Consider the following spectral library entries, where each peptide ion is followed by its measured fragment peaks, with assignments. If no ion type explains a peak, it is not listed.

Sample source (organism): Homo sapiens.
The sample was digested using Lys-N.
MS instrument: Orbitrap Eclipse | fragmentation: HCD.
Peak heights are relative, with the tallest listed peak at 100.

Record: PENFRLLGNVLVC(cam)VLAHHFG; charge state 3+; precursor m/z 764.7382
120.0806	22	F immonium
133.0430	8	C(cam) immonium
199.1077	10	a2
223.1071	6	y2
227.1031	10	b2
232.1113	10	int VC(cam)-28
260.1067	10	int VC(cam)
275.1244	14	int HH
285.1347	8	int HF
346.1619	7	int AHH
360.1660	32	y3
373.1902	6	int LVC(cam)
435.7438	8	b7(2+)
470.7236	12	y8(2+)
497.2234	23	y4
512.7629	14	b9-17(2+)
520.2605	8	y9(2+)
521.2764	100	b9(2+)
562.2985	10	b10-17(2+)
568.2607	23	y5
570.8104	87	b10(2+)
576.8034	6	y10(2+)
627.3536	20	b11(2+)
676.8849	5	b12(2+)
677.3871	6	b12(2+) iso1
681.3464	31	y6
756.8978	6	b13(2+)
757.3988	9	b6
780.4123	24	y7
870.4874	11	b7
927.4988	15	b8
940.4431	60	y8
1039.5121	53	y9
1041.5444	68	b9
1112.6179	25	a10
1140.6115	54	b10
1152.5967	15	y10
1225.7075	11	a11
1253.6913	32	b11
1324.7749	8	a12
1352.7618	16	b12
Estimated confidence: 0.99

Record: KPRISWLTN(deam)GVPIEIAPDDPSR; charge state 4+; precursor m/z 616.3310
175.1186	7	y1
183.1486	11	int PI-28
211.1435	17	int PI
340.1867	27	int PIE
343.6573	50	y6(2+)
359.2023	57	y3
379.1754	8	y7(2+)
450.9252	6	b12(3+)
474.2287	18	y4
577.8201	20	b10(2+)
589.2553	13	y5
627.3528	65	b11(2+)
675.8806	12	b12(2+)
686.3091	100	y6
732.4205	28	b13(2+)
757.3488	15	y7
796.9394	38	b14(2+)
797.4450	52	b14(2+) iso1
853.4949	10	b15(2+)
870.4290	9	y8
999.4666	6	y9
1253.6907	26	b11
Estimated confidence: 0.85

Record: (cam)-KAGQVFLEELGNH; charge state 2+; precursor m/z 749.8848
120.0805	17	F immonium
156.0767	100	y1
186.0888	11	int GQ
186.1238	73	b1
239.1490	11	b2-18
240.1350	17	b2-17
257.1590	11	b2
270.1197	21	y2
309.1308	10	y3-18
327.1395	27	y3
425.2139	12	b4-17
440.2213	19	y4
442.2388	12	b4
541.3050	12	b5
569.2690	19	y5
688.3773	16	b6
698.3102	28	y6
740.8697	13	p-18(2+)
741.3668	20	p-17(2+)
794.3696	14	y7-17
811.3946	22	y7
958.4636	39	y8
1057.5242	22	y9
1242.6135	48	y11
1313.6573	30	y12
Estimated confidence: 0.85